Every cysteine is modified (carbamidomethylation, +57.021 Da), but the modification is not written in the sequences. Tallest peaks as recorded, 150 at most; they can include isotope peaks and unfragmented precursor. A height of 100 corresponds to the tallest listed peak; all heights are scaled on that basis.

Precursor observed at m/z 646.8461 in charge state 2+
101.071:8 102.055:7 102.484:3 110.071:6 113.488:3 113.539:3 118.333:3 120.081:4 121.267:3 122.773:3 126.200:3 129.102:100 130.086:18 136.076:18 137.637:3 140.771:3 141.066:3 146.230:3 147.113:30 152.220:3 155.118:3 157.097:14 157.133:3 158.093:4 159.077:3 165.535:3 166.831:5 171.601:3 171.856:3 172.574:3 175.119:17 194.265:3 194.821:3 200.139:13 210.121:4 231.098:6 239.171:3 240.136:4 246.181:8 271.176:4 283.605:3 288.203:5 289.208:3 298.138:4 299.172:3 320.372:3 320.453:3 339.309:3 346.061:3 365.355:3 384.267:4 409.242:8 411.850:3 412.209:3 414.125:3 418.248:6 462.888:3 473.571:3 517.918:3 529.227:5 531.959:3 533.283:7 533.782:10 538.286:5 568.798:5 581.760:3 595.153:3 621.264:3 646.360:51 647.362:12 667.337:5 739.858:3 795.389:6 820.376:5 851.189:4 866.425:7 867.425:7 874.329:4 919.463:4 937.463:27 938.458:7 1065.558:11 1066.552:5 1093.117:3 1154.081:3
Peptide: NLKAAQEEYVK
ID confidence: 99%
Other possibilities: none
Calculated monoisotopic mass: 1291.6772 Da; Precursor error: +0.3 ppm; Intensity explained: 48%; Protein match: Fructose-bisphosphate aldolase A (ALDOA, P04075); Residues: 320-330; Organism: Homo sapiens; Precursor neutral mass: 1291.678 Da; Residues whose order the peaks leave open: N1-L2, Q6-E7
Explained peaks:
* 129.10 = y1-H2O
* 147.11 = y1
* 937.46 = y8
* 130.09 = y1-NH3
* 136.08 = Y immonium
* 200.14 = a2
* 1065.56 = y9
* 409.24 = y3
* 101.07 = Q immonium
* 246.18 = y2
* 102.06 = E immonium
* 867.43 = b8-NH3
* 866.43 = y7
* 533.28 = y9^2
* 795.39 = y6
* 538.29 = y4
* 1066.55 = y9 13C
* 210.12 = b2-H2O
* 271.18 = internal KAA

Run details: The biological source of the sample is Homo sapiens. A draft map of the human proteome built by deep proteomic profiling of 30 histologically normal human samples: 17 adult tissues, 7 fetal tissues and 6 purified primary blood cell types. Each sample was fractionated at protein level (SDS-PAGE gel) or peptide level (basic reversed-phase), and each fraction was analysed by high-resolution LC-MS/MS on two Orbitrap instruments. Recorded for this sample: clinical group: histologically normal; time: adult; material: adrenal gland; extract: basic reversed-phase peptide fractionation; method: basic reversed-phase fractionation, LTQ Orbitrap Velos; fraction: 33. Fragment ions were generated by HCD.